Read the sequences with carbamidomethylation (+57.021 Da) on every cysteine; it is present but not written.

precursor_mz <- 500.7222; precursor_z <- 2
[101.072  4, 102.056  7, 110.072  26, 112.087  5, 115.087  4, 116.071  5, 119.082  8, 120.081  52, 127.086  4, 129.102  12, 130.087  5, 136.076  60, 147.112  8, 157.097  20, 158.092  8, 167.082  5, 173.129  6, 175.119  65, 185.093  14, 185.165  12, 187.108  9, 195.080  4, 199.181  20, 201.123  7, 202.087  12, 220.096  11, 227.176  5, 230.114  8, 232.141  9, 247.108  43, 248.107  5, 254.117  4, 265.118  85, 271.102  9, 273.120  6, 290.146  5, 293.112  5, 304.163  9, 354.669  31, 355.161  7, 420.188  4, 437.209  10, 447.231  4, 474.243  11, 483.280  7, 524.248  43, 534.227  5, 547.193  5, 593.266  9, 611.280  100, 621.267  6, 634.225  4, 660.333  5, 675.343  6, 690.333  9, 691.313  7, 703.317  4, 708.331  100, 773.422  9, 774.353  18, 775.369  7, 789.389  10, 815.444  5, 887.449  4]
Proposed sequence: EYPSSFDR 99%
Mass error: +0.1 ppm; Bond coverage: 5 of 7; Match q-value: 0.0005
Assignments:
175.119 y1
290.146 y2
524.248 y4
611.280 y5
708.331 y6
354.669 y6^2
293.112 b2
158.092 y1-NH3
273.120 y2-NH3
420.188 y3-NH3
254.117 y4-NH3^2
593.266 y5-H2O
102.056 a1
265.118 a2
157.097 internal PS-CO
167.082 internal PS-H2O
185.093 internal PS
112.087 imm R-NH3
120.081 imm F
136.076 imm Y

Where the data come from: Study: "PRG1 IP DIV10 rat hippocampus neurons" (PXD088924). Taxon: Rattus norvegicus. Conditions of this sample: material: primary hippocampal neurons, immunoprecipitate; time: 10 days in vitro. The peptides result from digestion with trypsin. Measurements were performed with Q Exactive HF-X as the instrument. Where isotope peaks gave a fragment's charge, it was converted to its singly charged m/z.